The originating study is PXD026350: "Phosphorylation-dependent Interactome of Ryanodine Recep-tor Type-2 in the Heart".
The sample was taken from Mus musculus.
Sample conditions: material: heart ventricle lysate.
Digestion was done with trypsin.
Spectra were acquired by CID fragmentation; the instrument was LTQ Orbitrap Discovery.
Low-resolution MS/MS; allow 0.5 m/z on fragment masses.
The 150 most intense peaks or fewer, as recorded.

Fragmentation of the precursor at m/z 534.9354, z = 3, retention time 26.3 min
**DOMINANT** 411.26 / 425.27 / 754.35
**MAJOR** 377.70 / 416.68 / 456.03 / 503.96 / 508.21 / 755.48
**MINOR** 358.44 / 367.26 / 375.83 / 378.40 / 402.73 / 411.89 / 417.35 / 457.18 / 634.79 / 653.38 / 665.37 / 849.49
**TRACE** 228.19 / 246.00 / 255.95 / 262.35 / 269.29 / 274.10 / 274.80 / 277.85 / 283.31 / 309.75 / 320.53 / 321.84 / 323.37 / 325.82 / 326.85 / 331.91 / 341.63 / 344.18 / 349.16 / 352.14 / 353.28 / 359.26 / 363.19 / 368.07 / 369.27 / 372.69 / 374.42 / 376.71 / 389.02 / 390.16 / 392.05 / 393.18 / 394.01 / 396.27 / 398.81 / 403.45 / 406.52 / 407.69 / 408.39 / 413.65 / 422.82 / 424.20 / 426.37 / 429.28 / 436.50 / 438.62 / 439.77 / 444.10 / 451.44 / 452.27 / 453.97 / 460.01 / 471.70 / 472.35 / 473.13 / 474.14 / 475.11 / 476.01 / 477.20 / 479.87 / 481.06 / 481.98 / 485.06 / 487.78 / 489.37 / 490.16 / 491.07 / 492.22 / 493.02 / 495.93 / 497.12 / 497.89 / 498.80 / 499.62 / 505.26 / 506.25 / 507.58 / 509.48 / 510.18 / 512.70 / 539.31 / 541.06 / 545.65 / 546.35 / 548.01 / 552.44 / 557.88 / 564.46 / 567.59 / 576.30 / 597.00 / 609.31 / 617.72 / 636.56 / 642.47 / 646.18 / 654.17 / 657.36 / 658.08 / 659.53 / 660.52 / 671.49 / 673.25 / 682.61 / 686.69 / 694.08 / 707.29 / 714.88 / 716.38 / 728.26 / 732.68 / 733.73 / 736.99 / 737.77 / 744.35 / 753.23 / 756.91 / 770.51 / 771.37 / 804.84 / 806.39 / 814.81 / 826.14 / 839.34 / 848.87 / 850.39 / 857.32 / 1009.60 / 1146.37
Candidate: [Carbamidomethyl]-SEHKNPVPQC[Carbamidomethyl]PPR
Certainty: 0.65
Other possibilities: SE[Carbamidomethyl]HKNPVPQC[Carbamidomethyl]PPR (0.05)
The fragments leave the site open.
Measured neutral mass: 1601.784 Da
Ions assigned (top candidate):
m/z 274.10: b2+
m/z 369.27: y3+
m/z 375.83: b6++
m/z 377.70: y6++
m/z 411.26: b3+
m/z 416.68: b7-H2O++ or b7-NH3++
m/z 425.27: b7++
m/z 653.38: b5+
m/z 657.36: y5+
m/z 665.37: y11++
m/z 754.35: y6+
m/z 755.48: y6+ M+1
m/z 849.49: b7+
m/z 850.39: b7+ M+1